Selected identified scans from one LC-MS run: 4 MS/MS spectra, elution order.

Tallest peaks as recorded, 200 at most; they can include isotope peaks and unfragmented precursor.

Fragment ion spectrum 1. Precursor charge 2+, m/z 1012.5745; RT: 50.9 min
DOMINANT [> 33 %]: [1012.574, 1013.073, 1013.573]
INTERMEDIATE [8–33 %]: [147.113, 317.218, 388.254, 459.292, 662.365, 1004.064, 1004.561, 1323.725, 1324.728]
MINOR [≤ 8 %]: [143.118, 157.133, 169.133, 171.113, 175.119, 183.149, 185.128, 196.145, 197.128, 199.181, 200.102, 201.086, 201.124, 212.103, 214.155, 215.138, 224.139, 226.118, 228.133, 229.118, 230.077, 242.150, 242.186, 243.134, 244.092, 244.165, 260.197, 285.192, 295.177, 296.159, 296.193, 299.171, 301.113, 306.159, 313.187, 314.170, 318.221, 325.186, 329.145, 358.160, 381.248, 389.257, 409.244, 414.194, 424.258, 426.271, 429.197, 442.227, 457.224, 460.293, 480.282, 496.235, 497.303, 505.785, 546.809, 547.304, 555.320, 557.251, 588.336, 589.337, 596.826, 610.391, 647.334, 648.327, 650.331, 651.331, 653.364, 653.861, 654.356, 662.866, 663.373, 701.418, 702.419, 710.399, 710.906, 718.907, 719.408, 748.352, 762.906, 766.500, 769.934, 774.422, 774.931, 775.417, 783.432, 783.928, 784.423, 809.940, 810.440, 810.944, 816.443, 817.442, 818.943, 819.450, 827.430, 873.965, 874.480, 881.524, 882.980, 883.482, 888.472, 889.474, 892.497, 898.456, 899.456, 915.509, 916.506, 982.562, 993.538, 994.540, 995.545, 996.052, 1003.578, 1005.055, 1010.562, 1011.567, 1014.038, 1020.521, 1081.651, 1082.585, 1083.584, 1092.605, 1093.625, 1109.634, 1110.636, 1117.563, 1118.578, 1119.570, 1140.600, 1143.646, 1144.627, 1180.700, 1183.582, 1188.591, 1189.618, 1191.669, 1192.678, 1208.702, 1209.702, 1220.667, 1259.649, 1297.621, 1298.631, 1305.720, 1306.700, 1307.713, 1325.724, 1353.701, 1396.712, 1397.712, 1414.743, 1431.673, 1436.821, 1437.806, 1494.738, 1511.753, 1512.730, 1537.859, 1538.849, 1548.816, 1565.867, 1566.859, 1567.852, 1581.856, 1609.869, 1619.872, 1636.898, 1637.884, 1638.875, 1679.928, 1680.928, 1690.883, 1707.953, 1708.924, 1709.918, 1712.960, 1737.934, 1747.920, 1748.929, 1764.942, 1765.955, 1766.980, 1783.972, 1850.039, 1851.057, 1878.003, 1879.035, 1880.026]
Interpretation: QLALAIRDEVVDLEAAGIK
Probability correct: 0.99
Elemental formula: C89H154N24O29
Precursor error: +1.5 ppm
Matched intensity: 84%
Cleavages seen: 17 of 18
Observed mass: 2023.134 Da
Annotation:
147.113 → y1
260.197 → y2
317.218 → y3
388.254 → y4
459.292 → y5
588.336 → y6
701.418 → y7
816.443 → y8
915.509 → y9
1414.743 → y13
242.150 → b2
313.187 → b3
426.271 → b4
497.303 → b5
610.391 → b6
766.500 → b7
881.524 → b8
1010.562 → b9
505.785 → b9++
1109.634 → b10
555.320 → b10++
1208.702 → b11
1323.725 → b12
662.365 → b12++
1436.821 → b13
718.907 → b13++
1565.867 → b14
783.432 → b14++
1636.898 → b15
818.943 → b15++
1707.953 → b16
1764.942 → b17
882.980 → b17++
1878.003 → b18
242.186 → y2-H2O
1397.712 → y13-NH3
1581.856 → y15-NH3
1765.955 → y17-NH3
1879.035 → y18-NH3
224.139 → b2-H2O
295.177 → b3-H2O
296.159 → b3-NH3
409.244 → b4-NH3
480.282 → b5-NH3
993.538 → b9-NH3
1092.605 → b10-NH3
546.809 → b10-NH3++
1191.669 → b11-NH3
1305.720 → b12-H2O
1306.700 → b12-NH3
653.364 → b12-H2O++
710.399 → b13-NH3++
1548.816 → b14-NH3
774.422 → b14-H2O++
774.931 → b14-NH3++
1619.872 → b15-NH3
809.940 → b15-H2O++
810.440 → b15-NH3++
1690.883 → b16-NH3
1747.920 → b17-NH3
873.965 → b17-H2O++
874.480 → b17-NH3++
214.155 → a2
285.192 → a3
982.562 → a9
1180.700 → a11
1537.859 → a14
1679.928 → a16
1850.039 → a18
1003.578 → precursor-H2O++
1004.064 → precursor-NH3++
1012.574 → precursor++
143.118 → int(GI-CO)
157.133 → int(LA-CO)
171.113 → int(GI)
185.128 → int(LA)
200.102 → int(AAG)
201.086 → int(EA)
201.124 → int(EV-CO)
215.138 → int(LE-CO)
229.118 → int(EV)
243.134 → int(LE)
314.170 → int(VVD)
329.145 → int(EAAG)
358.160 → int(DLE)
429.197 → int(DLEA)
318.221 → y3 M+1
389.257 → y4 M+1
460.293 → y5 M+1
589.337 → y6 M+1
653.861 → b12-H2O++ M+1
662.866 → b12++ M+1
663.373 → b12++ M+2
702.419 → y7 M+1
710.906 → b13-NH3++ M+1
719.408 → b13++ M+1
783.928 → b14++ M+1
784.423 → b14++ M+2
810.944 → b15-NH3++ M+1
817.442 → y8 M+1
883.482 → b17++ M+1
916.506 → y9 M+1
994.540 → b9-NH3 M+1
1004.561 → precursor-NH3++ M+1
1005.055 → precursor-NH3++ M+2
1011.567 → b9 M+1
1013.073 → precursor++ M+1
1013.573 → precursor++ M+2
1110.636 → b10 M+1
1209.702 → b11 M+1
1307.713 → b12-NH3 M+1
1324.728 → b12 M+1
1325.724 → b12 M+2
1566.859 → b14 M+1
1567.852 → b14 M+2
1680.928 → a16 M+1
1748.929 → b17-NH3 M+1
1851.057 → a18 M+1
1880.026 → y18-NH3 M+1

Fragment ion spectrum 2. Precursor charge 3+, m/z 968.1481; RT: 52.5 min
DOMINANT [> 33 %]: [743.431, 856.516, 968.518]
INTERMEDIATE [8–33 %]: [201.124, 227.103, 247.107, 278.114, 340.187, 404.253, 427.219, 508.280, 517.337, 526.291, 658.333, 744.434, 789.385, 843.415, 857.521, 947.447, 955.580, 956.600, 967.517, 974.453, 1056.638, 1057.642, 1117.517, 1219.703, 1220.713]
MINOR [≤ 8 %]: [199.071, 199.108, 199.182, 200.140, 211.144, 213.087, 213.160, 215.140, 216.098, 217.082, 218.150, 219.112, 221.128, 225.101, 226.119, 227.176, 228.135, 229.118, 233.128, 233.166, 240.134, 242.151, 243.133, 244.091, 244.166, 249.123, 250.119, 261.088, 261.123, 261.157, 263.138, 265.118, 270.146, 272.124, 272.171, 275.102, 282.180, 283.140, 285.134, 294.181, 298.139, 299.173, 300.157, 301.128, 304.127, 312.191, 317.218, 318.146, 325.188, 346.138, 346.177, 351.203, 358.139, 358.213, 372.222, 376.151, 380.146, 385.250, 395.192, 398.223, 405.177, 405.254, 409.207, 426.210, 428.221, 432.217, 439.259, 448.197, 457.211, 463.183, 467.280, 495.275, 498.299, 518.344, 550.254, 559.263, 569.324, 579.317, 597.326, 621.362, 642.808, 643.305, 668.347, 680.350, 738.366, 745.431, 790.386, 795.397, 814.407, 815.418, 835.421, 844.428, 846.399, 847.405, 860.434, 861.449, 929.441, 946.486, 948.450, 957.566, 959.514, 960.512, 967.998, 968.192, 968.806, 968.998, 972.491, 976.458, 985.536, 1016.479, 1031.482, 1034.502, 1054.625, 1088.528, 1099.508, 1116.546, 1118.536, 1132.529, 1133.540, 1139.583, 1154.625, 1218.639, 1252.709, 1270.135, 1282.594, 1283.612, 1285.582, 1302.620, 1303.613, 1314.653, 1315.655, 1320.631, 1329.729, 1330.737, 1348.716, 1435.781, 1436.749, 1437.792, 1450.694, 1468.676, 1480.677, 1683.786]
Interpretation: GQPIFHYMGTSTFSEYTVLPEISVAK
Probability correct: 0.99
Elemental formula: C134H200N30O40S
Precursor error: -1.2 ppm
Matched intensity: 56%
Cleavages seen: 18 of 25
Observed mass: 2901.422 Da
Annotation:
218.150 → y2
317.218 → y3
404.253 → y4
517.337 → y5
743.431 → y7
372.222 → y7++
856.516 → y8
955.580 → y9
1056.638 → y10
1219.703 → y11
1348.716 → y12
1435.781 → y13
283.140 → b3
680.350 → b6
843.415 → b7
974.453 → b8
1031.482 → b9
1132.529 → b10
1320.631 → b12
200.140 → y2-H2O
201.124 → y2-NH3
1302.620 → b12-H2O
815.418 → a7
199.071 → int(SE-H2O)
199.108 → int(PE-CO)
211.144 → int(PI)
213.160 → int(VL)
215.140 → int(EI-CO)
217.082 → int(SE)
221.128 → int(TF-CO)
226.119 → int(QP)
227.103 → int(PE)
243.133 → int(EI)
247.107 → int(YT-H2O)
249.123 → int(TF)
265.118 → int(YT)
285.134 → int(FH)
301.128 → int(HY)
340.187 → int(LPE)
358.213 → int(PIF)
380.146 → int(SEY)
427.219 → int(PEIS)
439.259 → int(VLPE)
448.197 → int(FHY)
495.275 → int(PIFH)
526.291 → int(PEISV)
597.326 → int(PEISVA)
658.333 → int(PIFHY)
405.254 → y4 M+1
428.221 → int(PEIS) M+1
518.344 → y5 M+1
744.434 → y7 M+1
745.431 → y7 M+2
857.521 → y8 M+1
1057.642 → y10 M+1
1133.540 → b10 M+1
1220.713 → y11 M+1
1303.613 → b12-H2O M+1

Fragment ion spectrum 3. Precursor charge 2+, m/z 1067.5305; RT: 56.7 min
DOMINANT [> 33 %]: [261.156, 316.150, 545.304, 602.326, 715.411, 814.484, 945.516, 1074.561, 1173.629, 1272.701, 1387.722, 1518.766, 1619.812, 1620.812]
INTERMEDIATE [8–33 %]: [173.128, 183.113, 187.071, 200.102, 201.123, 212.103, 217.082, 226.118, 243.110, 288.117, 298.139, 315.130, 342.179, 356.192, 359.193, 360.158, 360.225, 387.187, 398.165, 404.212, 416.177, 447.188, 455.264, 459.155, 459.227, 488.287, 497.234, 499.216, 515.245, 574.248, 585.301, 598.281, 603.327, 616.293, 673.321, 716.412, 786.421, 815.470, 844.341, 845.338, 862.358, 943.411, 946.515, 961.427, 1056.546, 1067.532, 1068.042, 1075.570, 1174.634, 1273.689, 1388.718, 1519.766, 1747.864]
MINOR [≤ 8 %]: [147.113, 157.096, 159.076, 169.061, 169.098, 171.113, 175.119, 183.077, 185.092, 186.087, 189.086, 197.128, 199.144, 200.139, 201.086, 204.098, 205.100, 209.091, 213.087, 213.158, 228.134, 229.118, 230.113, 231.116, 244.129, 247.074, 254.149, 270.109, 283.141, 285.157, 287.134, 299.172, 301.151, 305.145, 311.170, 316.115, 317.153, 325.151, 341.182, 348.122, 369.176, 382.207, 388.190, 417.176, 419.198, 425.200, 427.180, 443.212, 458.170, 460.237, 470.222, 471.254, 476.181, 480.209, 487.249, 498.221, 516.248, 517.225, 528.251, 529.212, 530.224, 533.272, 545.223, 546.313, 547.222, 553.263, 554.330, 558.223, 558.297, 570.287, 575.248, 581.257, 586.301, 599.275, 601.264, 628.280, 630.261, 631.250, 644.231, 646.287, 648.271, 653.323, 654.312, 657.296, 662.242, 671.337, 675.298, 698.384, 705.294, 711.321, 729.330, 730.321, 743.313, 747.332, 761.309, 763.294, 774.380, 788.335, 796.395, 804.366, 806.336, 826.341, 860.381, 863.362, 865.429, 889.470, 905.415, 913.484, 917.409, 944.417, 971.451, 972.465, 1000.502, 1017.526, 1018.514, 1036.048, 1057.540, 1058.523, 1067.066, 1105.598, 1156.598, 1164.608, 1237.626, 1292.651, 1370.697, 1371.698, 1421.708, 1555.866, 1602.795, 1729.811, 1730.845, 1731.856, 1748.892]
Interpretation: VTDAQTMDVVEMVLGGQVNK
Probability correct: 0.99
Elemental formula: C89H152N24O32S2
Precursor error: +0.9 ppm
Matched intensity: 78%
Cleavages seen: 18 of 19
Observed mass: 2133.046 Da
Annotation:
147.113 → y1
261.156 → y2
360.225 → y3
488.287 → y4
545.304 → y5
602.326 → y6
715.411 → y7
814.484 → y8
945.516 → y9
1074.561 → y10
1173.629 → y11
1272.701 → y12
1387.722 → y13
1518.766 → y14
1619.812 → y15
1747.864 → y16
201.123 → b2
316.150 → b3
387.187 → b4
515.245 → b5
616.293 → b6
747.332 → b7
862.358 → b8
961.427 → b9
244.129 → y2-NH3
471.254 → y4-NH3
585.301 → y6-NH3
698.384 → y7-NH3
1056.546 → y10-H2O
1156.598 → y11-NH3
1370.697 → y13-NH3
1602.795 → y15-NH3
1730.845 → y16-NH3
865.429 → y16-H2O++
183.113 → b2-H2O
298.139 → b3-H2O
369.176 → b4-H2O
497.234 → b5-H2O
498.221 → b5-NH3
598.281 → b6-H2O
729.330 → b7-H2O
943.411 → b9-H2O
173.128 → a2
359.193 → a4
487.249 → a5
1058.523 → precursor-H2O++
1067.532 → precursor++
159.076 → int(DA-CO)
171.113 → int(LG)
186.087 → int(GQ)
187.071 → int(DA)
189.086 → int(TD-CO)
199.144 → int(VV)
200.102 → int(AQ)
200.139 → int(QV-CO)
212.103 → int(QT-H2O)
213.158 → int(VL)
217.082 → int(TD)
228.134 → int(QV)
229.118 → int(VE)
230.113 → int(QT)
231.116 → int(MV)
243.110 → int(GGQ)
247.074 → int(MD)
270.109 → int(TDA-H2O)
283.141 → int(AQT-H2O)
285.157 → int(GQV)
288.117 → int(TDA)
301.151 → int(AQT)
315.130 → int(DAQ)
342.179 → int(QVN)
348.122 → int(TMD)
356.192 → int(LGGQ)
360.158 → int(VEM)
416.177 → int(TDAQ)
443.212 → int(DVVE)
447.188 → int(TMDV)
459.227 → int(VVEM)
476.181 → int(QTMD)
317.153 → b3 M+1
388.190 → b4 M+1
417.176 → int(TDAQ) M+1
516.248 → b5 M+1
546.313 → y5 M+1
586.301 → y6-NH3 M+1
603.327 → y6 M+1
716.412 → y7 M+1
863.362 → b8 M+1
944.417 → b9-H2O M+1
946.515 → y9 M+1
1057.540 → y10-H2O M+1
1068.042 → precursor++ M+1
1075.570 → y10 M+1
1174.634 → y11 M+1
1371.698 → y13-NH3 M+1
1388.718 → y13 M+1
1519.766 → y14 M+1
1620.812 → y15 M+1
1731.856 → y16-NH3 M+1

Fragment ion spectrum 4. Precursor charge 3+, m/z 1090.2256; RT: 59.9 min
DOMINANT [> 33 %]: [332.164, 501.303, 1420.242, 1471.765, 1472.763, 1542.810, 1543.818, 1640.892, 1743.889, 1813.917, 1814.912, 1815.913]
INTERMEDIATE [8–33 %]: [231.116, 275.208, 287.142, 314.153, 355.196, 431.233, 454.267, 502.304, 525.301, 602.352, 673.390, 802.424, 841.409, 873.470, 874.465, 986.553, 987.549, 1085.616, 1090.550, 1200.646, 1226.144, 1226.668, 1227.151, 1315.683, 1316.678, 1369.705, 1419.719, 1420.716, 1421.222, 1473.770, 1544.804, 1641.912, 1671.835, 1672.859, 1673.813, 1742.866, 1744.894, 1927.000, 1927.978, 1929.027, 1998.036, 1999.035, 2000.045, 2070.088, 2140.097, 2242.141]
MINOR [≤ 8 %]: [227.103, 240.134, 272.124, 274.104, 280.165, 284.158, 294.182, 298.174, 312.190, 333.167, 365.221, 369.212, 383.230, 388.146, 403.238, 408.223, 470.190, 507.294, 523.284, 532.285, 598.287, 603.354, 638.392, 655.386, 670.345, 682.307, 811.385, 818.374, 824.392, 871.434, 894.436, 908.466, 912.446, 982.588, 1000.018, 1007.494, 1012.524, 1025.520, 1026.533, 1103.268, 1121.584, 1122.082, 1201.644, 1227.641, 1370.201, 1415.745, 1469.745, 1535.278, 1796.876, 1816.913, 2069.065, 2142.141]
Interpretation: TVMVTGDNPLTAAAIAAEAGVDDVLAEATPEKK
Probability correct: 0.99
Elemental formula: C140H234N36O51S
Precursor error: +0.2 ppm
Matched intensity: 64%
Cleavages seen: 23 of 32
Observed mass: 3267.655 Da
Annotation:
275.208 → y2
501.303 → y4
602.352 → y5
673.390 → y6
802.424 → y7
873.470 → y8
986.553 → y9
1085.616 → y10
1200.646 → y11
1315.683 → y12
1471.765 → y14
1542.810 → y15
1671.835 → y16
1742.866 → y17
1813.917 → y18
1927.000 → y19
1998.036 → y20
2069.065 → y21
2140.097 → y22
1226.144 → y25++
1419.719 → y29++
332.164 → b3
431.233 → b4
532.285 → b5
818.374 → b8
655.386 → y6-H2O
1796.876 → y18-NH3
314.153 → b3-H2O
403.238 → a4
227.103 → int(PE)
231.116 → int(VM)
272.124 → int(AAE)
274.104 → int(TGD)
294.182 → int(PLT-H2O)
312.190 → int(PLT)
355.196 → int(PEK)
383.230 → int(PLTA)
388.146 → int(TGDN)
454.267 → int(PLTAA)
525.301 → int(PLTAAA)
333.167 → b3 M+1
502.304 → y4 M+1
603.354 → y5 M+1
874.465 → y8 M+1
987.549 → y9 M+1
1201.644 → y11 M+1
1316.678 → y12 M+1
1472.763 → y14 M+1
1473.770 → y14 M+2
1543.818 → y15 M+1
1814.912 → y18 M+1
1815.913 → y18 M+2
1816.913 → y18 M+3
1999.035 → y20 M+1
2000.045 → y20 M+2

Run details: The protease used was trypsin. What were the spectra measured on? Q Exactive.